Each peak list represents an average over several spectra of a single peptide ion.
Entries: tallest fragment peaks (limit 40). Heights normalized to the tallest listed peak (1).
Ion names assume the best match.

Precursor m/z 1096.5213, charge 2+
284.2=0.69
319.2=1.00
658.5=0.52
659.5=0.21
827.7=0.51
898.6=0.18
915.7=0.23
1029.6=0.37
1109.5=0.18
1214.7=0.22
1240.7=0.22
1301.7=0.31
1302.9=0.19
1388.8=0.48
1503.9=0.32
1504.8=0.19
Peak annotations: {"y(3)": 319.2, "y(6)": 658.5, "y(16)-H2O^2+": 827.7, "y(13)": 1388.8, "y(9)": 1029.6, "y(14)": 1503.9, "y(12)": 1301.7, "y(8)": 915.7, "y(11)": 1214.7, "y(6) M+1": 659.5, "y(12) M+1": 1302.9, "y(14) M+1": 1504.8, "y(8)-NH3": 898.6}
Sequence: YELDPADSSNANQELIIDGK
Confidence: 0.90
Lower-ranked matches: -
Formula: C93H146N24O37 | Matched intensity: 81% | Bond coverage: 8 of 19

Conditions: The sample was taken from Zea mays. The technique used to fragment the peptides was HCD. Fragment m/z values are accurate only to about 0.5.